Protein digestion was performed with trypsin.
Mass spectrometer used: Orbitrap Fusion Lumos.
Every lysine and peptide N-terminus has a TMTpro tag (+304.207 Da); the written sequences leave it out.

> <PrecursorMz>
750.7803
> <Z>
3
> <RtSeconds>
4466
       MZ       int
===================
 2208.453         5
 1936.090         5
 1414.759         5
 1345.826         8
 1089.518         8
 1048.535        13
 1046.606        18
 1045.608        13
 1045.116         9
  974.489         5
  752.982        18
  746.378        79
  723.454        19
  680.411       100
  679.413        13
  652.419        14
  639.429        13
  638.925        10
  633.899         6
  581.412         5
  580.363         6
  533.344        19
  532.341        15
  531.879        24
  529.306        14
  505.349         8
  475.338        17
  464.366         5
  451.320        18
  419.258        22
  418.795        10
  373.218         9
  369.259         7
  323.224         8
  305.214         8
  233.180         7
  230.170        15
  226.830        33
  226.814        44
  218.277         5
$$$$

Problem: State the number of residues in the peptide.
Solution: Number of residues: 15.

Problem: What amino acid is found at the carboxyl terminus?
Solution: The residue is arginine (R).

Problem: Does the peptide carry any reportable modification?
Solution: No, none.

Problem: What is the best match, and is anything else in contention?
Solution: KVLLVDLDPQSSATR
How sure: 0.99

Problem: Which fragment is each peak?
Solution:
* 746.378 = y7
* 974.489 = y9
* 1089.518 = y10
* 1414.759 = y13
* 369.259 = b1++
* 418.795 = b2++
* 475.338 = b3++
* 531.879 = b4++
* 581.412 = b5++
* 638.925 = b6++
* 752.982 = b8++
* 305.214 = intact tag
* 639.429 = b6++ M+1

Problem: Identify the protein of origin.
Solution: Chromosome partitioning protein ParA (B9G79_07560, A0A1Z3N7K3), residues 33 to 47.

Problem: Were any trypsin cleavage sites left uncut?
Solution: 1: after K1.